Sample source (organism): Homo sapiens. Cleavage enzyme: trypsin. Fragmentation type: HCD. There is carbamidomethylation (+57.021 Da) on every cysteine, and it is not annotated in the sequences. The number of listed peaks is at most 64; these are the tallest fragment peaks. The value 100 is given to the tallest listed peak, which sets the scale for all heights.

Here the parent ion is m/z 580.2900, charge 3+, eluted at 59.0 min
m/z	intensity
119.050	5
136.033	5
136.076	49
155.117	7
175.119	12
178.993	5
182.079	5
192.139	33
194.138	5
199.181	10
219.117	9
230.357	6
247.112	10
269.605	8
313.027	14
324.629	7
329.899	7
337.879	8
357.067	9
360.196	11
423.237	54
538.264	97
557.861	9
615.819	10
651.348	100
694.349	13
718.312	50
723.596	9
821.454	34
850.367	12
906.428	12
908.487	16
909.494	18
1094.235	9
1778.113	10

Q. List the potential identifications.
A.
* M(ox)VIENDLSGLIDFTR (highly likely)

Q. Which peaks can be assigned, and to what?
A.
175.119: y1
423.237: y3
538.264: y4
651.348: y5
821.454: y7
908.487: y8
247.112: b2
360.196: b3
718.312: b6
219.117: a2
909.494: y8 isotope

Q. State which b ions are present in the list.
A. b2, b3 and b6.

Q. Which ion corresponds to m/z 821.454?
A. m/z 821.454 represents y7, namely the last 7 residues (GLIDFTR), charge 1+.